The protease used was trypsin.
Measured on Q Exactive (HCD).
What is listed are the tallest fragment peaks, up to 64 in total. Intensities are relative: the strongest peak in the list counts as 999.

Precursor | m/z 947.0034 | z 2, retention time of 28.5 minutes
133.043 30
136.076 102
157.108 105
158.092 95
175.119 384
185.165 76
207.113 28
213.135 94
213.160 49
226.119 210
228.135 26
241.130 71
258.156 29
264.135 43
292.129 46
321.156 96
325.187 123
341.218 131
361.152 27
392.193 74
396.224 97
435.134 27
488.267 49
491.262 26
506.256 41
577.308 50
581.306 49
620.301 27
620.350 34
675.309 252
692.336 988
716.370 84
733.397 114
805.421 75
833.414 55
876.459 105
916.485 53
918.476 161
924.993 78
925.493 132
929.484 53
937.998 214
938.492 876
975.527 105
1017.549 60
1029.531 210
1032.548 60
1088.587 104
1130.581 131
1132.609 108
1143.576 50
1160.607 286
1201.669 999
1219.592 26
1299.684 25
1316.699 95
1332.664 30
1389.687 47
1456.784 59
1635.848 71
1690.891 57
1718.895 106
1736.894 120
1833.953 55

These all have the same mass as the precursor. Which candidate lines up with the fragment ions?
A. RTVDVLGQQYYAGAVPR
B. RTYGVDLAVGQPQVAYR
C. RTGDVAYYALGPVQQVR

The peptide is RTYGVDLAVGQPQVAYR (B).

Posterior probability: 99%
Assigned peaks:
175.119  y1 +R
733.397  y6
918.476  y8 +GQ
1017.549  y9 +V
1088.587  y10 +A
1201.669  y11 +L
1316.699  y12 +D
1635.848  y15 +YGV
1736.894  y16 +T
258.156  b2 +RT
577.308  b5 +YGV
692.336  b6 +D
805.421  b7 +L
876.459  b8 +A
975.527  b9 +V
488.267  b9^2
1032.548  b10 +G
1160.607  b11 +Q
1718.895  b16
157.108  y1-H2O
158.092  y1-NH3
321.156  y2-NH3
392.193  y3-NH3
491.262  y4-NH3
716.370  y6-NH3
241.130  b2-NH3
675.309  b6-NH3
1143.576  b11-NH3
1132.609  a11
1690.891  a16
937.998  prec-H2O^2
938.492  prec-NH3^2
226.119  internal-QP
228.135  internal-QV
325.187  internal-PQV
341.218  internal-LAVG
396.224  internal-PQVA
136.076  imm(Y)